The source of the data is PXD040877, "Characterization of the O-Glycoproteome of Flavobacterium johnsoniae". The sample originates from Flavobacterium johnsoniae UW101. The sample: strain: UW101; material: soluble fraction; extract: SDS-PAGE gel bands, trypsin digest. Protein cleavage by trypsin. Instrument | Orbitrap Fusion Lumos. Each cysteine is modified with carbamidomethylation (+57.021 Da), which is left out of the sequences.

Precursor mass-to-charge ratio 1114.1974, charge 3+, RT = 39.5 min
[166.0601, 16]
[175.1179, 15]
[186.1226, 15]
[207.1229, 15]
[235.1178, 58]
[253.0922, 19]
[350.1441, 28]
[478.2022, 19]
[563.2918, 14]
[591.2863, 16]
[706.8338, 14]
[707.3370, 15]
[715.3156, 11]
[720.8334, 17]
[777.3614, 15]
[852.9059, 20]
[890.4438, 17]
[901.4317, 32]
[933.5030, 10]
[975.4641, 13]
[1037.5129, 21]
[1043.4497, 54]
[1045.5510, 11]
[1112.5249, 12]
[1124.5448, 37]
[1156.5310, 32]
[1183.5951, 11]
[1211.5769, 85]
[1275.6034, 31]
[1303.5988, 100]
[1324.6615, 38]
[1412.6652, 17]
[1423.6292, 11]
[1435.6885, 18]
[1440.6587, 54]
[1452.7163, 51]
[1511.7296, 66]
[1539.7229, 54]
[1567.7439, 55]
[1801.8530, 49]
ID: NVDWERQDLFHVPHDQLSSFLCNNLTR
ID confidence: 0.99
Formula: C146H218N44O45S
Monoisotopic mass: 3339.5843 Da
Precursor mass error: -4.2 ppm
Explained intensity: 89%
Bond coverage: 15 of 26
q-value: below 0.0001
From protein: Methyltransferase type 12 (Fjoh_0321, A5FN55)
Protein positions: 164-190
Measured neutral mass: 3339.570 Da
Ion assignments: y1 (175.1179) | a2 (186.1226) | int PH-CO (207.1229) | int PH (235.1178) | int HD (253.0922) | int PHD (350.1441) | int PHDQ (478.2022) | int PHDQL (591.2863) | b11++ (720.8334) | y6 (777.3614) | y14++ (852.9059) | y7 (890.4438) | y15++ (901.4317) | y8 (1037.5129) | b8 (1043.4497) | y9 (1124.5448) | b9 (1156.5310) | y10 (1211.5769) | a10 (1275.6034) | b10 (1303.5988) | y11 (1324.6615) | a11 (1412.6652) | b11-NH3 (1423.6292) | y12-NH3 (1435.6885) | b11 (1440.6587) | y12 (1452.7163) | a12 (1511.7296) | b12 (1539.7229) | y13 (1567.7439) | y15 (1801.8530)